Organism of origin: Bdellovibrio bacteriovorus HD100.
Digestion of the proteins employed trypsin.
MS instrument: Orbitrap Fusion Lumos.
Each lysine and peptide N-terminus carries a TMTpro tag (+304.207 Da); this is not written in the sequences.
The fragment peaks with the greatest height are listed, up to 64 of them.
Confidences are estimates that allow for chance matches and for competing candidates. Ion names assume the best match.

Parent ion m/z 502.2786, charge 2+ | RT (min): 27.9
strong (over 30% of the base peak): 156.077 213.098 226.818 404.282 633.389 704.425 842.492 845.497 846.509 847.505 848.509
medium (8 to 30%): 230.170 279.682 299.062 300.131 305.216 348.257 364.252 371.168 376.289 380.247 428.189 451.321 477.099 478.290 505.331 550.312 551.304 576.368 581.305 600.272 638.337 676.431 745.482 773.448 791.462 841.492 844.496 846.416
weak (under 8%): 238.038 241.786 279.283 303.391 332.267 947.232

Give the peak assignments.
156.077: y_1, 213.098: y_2, 300.131: y_3, 371.168: y_4, 428.189: y_5, 600.272: y_7, 404.282: b_1, 505.331: b_2, 576.368: b_3, 633.389: b_4, 704.425: b_5, 791.462: b_6, 773.448: b_6-18, 376.289: a_1, 676.431: a_5, 305.216: whole tag

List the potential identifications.
VTAGASGH 99%